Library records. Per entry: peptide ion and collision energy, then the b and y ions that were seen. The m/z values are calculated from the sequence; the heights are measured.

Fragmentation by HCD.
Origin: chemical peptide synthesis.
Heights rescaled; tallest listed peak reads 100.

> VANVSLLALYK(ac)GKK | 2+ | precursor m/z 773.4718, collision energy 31
147.113: 5 <y1>
171.113: 10 <b2>
275.208: 2 <y2>
285.156: 68 <b3>
332.229: 10 <y3>
384.224: 14 <b4>
471.256: 6 <b5>
502.335: 15 <y4>
581.863: 7 <y10^2>
584.340: 3 <b6>
631.398: 9 <y11^2>
665.398: 28 <y5>
688.419: 17 <y12^2>
697.424: 2 <b7>
723.938: 12 <y13^2>
768.461: 3 <b8>
778.482: 26 <y6>
849.519: 65 <y7>
881.545: 2 <b9>
962.603: 64 <y8>
1075.687: 38 <y9>
1162.719: 100 <y10>
1261.788: 17 <y11>
1375.831: 9 <y12>

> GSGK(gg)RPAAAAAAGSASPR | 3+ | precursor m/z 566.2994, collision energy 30
145.061: 3 <b2>
272.172: 2 <y2>
359.204: 8 <y3>
420.228: 11 <b8^2>
430.241: 9 <y4>
455.746: 22 <b9^2>
491.265: 32 <b10^2>
517.273: 18 <y5>
526.783: 37 <b11^2>
562.302: 17 <b12^2>
574.294: 100 <y6>
590.813: 4 <b13^2>
600.321: 4 <b5>
627.339: 7 <y14^2>
634.329: 3 <b14^2>
645.331: 67 <y7>
716.369: 41 <y8>
748.408: 4 <y15^2>
768.411: 5 <b7>
776.919: 11 <y16^2>
787.406: 19 <y9>
839.448: 13 <b8>
858.443: 7 <y10>
910.485: 12 <b9>
981.522: 10 <b10>
1052.560: 5 <b11>

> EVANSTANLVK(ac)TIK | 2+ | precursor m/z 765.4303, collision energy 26
147.113: 22 <y1>
229.118: 45 <b2>
260.197: 12 <y2>
300.155: 20 <b3>
361.245: 40 <y3>
414.198: 14 <b4>
501.230: 14 <b5>
531.350: 61 <y4>
558.835: 5 <y10^2>
602.278: 3 <b6>
615.856: 8 <y11^2>
630.419: 54 <y5>
651.375: 22 <y12^2>
673.315: 3 <b7>
700.909: 1 <y13^2>
743.503: 30 <y6>
857.545: 84 <y7>
900.442: 6 <b9>
928.583: 100 <y8>
999.511: 3 <b10>
1029.630: 95 <y9>
1116.662: 90 <y10>
1169.616: 3 <b11>
1230.705: 57 <y11>
1301.742: 52 <y12>